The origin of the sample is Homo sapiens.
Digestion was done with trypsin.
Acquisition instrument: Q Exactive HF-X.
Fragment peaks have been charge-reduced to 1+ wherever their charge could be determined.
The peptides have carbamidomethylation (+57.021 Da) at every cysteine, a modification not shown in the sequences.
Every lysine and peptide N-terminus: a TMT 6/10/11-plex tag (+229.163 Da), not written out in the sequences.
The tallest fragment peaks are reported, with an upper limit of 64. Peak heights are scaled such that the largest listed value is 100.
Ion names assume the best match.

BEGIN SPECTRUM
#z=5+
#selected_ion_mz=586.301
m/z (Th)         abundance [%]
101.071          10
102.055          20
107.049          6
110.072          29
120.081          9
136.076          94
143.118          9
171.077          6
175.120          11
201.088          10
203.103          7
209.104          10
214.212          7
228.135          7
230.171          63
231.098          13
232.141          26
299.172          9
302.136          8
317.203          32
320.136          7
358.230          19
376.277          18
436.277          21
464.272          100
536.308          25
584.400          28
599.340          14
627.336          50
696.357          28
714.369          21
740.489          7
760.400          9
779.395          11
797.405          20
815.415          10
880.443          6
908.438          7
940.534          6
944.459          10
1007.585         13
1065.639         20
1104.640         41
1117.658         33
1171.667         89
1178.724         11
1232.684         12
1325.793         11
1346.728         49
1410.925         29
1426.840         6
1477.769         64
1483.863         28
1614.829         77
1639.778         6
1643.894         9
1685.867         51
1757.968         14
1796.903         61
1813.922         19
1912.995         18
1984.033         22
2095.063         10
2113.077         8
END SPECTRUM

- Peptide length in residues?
  19 amino acid residues.

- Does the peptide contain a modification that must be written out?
  Nope.

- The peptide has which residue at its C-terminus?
  It is lysine (K).

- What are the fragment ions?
  101.071 = imm. Q; 102.055 = imm. E; 110.072 = imm. H; 120.081 = imm. F; 136.076 = imm. Y; 201.088 = internal EA; 203.103 = internal TE-CO; 209.104 = internal AH; 228.135 = internal VQ; 230.171 = cleaved tag; 231.098 = internal TE; 299.172 = internal AVQ; 302.136 = internal TEA; 317.203 = b_1; 376.277 = y_1; 436.277 = a_2; 464.272 = b_2; 536.308 = y_2; 599.340 = a_3; 627.336 = b_3; 696.357 = b_4-H2O; 714.369 = b_4; 760.400 = y_4; 797.405 = b_5-H2O; 815.415 = b_5; 944.459 = b_6; 1117.658 = y_5; 1232.684 = y_6; 1346.728 = y_7; 1477.769 = y_8; 1614.829 = y_9; 1685.867 = y_10; 1796.903 = y_11-NH3; 1813.922 = y_11; 1912.995 = y_12; 1984.033 = y_13; 2095.063 = y_14-H2O; 2113.077 = y_14

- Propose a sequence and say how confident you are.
  SFYSTEAVQAHMNDKSHCK [firm, 99%]

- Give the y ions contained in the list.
  y1, y2, y4, y5, y6, y7, y8, y9, y10, y11, y12, y13 and y14.

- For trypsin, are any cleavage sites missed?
  The peptide has 1, after K15.

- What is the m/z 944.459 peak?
  You are looking at b_6 at m/z 944.459, which corresponds to the first 6 residues (SFYSTE), charge 1+.

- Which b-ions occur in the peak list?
  b1, b2, b3, b4, b5 and b6.